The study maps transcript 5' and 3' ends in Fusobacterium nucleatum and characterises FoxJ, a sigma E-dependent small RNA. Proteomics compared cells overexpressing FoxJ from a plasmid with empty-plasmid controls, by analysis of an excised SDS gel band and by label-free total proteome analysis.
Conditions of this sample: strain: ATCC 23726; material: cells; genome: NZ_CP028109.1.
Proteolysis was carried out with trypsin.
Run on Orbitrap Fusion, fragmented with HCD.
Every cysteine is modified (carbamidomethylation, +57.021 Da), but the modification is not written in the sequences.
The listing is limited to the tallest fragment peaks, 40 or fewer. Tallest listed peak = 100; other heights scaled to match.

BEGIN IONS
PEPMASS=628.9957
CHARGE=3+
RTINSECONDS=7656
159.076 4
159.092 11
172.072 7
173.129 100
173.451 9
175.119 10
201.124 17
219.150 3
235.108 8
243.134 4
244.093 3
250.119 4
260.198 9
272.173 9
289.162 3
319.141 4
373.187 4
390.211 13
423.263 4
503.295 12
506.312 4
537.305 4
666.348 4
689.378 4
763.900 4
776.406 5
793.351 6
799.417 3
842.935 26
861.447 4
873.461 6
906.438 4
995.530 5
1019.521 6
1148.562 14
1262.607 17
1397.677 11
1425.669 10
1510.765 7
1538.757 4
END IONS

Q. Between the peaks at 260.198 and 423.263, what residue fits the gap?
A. The residue matching the gap of 163.065 is tyrosine (Y), residue mass 163.063.

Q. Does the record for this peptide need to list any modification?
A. Modifications to report: none.

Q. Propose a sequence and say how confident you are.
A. SISAESFRDILENYLK, probability 99%

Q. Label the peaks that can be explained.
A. y2 at 260.20, y3 at 423.26, y4 at 537.31, y5 at 666.35, y12^2+ at 763.90, y13^2+ at 799.42, y14^2+ at 842.94, b2 at 201.12, a2 at 173.13, int(SA) at 159.08, int(SF) at 235.11, int(LE) at 243.13, int(EN) at 244.09

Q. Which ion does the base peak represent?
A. m/z 173.129: a2, the first 2 residues (SI), charge 1+, minus CO.